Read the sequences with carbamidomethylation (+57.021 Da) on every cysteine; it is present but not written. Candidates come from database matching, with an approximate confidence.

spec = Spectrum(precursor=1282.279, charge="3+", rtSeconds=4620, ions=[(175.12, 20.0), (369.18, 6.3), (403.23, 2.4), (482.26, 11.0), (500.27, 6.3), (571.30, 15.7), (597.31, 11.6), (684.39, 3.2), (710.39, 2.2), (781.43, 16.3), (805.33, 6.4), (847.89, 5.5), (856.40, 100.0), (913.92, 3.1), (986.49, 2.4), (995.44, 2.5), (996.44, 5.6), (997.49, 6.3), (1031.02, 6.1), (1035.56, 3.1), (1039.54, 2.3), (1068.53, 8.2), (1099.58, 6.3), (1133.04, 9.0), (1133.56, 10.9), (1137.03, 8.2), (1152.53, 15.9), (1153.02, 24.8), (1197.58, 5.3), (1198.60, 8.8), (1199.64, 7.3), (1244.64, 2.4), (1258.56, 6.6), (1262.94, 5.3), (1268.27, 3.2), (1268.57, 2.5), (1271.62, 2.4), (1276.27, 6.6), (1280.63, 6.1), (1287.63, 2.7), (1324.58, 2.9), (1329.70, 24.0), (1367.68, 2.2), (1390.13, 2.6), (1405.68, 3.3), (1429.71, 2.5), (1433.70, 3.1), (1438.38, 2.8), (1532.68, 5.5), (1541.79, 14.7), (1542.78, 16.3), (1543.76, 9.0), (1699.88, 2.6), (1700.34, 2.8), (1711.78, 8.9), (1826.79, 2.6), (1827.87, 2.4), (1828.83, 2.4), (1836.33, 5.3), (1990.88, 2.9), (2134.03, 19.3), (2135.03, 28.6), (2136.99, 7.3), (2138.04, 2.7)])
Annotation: 175.12 [y1] | 403.23 [y3] | 597.31 [y5] | 710.39 [y6] | 781.43 [y7] | 997.49 [y9] | 1068.53 [y10] | 1197.58 [y11] | 1711.78 [y15] | 856.40 [y15^2] | 913.92 [y16^2] | 995.44 [y17^2] | 1152.53 [y21^2] | 1258.56 [y23^2] | 1099.58 [b10] | 1329.70 [b12] | 1541.79 [b14] | 2134.03 [b20] | 1532.68 [b28^2] | 847.89 [y15-NH3^2] | 1836.33 [y34-NH3^2] | 1276.27 [prec-H2O^3] | 2135.03 [b20 iso1]
Candidate peptides:
  RVLECLASGIVMPDGSGIYDPCEKEATDAIGHLDR, good, 90%
Monoisotopic mass: 3843.8230 Da
Matched intensity: 58%
Species: Homo sapiens
Neutral mass: 3843.815 Da
Residues whose order the peaks leave open: R1-I10, V11-M12, P13-D14, G15-I18, P21-K24, T27-D28, G31-H32, L33-D34

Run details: The specimen is from Homo sapiens. Sample details: extract: whole proteome; method: triplex SILAC (light/medium/heavy), basic reversed-phase fractionation, Q Exactive; silac mix: light lenalidomide 1 uM, medium lenalidomide 10 uM, heavy DMSO; fraction: 14. The peptides result from digestion with trypsin. Fragment ions were generated by HCD.